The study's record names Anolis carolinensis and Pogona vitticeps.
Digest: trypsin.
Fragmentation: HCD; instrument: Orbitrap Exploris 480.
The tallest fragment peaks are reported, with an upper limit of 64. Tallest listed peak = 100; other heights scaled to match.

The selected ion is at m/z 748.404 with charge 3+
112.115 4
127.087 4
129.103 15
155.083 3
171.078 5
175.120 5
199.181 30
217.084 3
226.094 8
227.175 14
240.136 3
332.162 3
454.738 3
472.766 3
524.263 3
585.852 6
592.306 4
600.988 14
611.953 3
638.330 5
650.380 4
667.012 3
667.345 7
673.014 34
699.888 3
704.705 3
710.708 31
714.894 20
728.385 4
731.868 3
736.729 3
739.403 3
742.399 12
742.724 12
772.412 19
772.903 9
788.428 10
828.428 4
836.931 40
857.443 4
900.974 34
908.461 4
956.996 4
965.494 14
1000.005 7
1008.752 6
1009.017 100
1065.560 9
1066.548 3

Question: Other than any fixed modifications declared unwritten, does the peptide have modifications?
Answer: The answer is no.

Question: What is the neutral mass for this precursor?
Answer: 2242.190 Da, obtained as 3 × (m/z − 1.00728).

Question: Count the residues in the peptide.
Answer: Length: 19 residues.

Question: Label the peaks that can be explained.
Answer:
y1+ +R: 175.120
y5+: 592.306
y7+ +PV: 788.428
y8++ +R: 472.766
y10++ +LL: 585.852
y11++ +E: 650.380
y12++ +E: 714.894
y13++ +D: 772.412
y14++ +E: 836.931
y15++ +K: 900.974
y16++ +E: 965.494
y17++ +S: 1009.017
y17+++: 673.014
y18++ +L: 1065.560
y18+++: 710.708
b2+ +IL: 227.175
b12++: 728.385
y14-NH3++: 828.428
y16-NH3++: 956.996
y17-H2O++: 1000.005
a2+: 199.181
precursor-H2O+++: 742.399
precursor-NH3+++: 742.724
int. SE: 217.084

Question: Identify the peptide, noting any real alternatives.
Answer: ILSEKEDEELLRPVTTSQR (confidence 99%)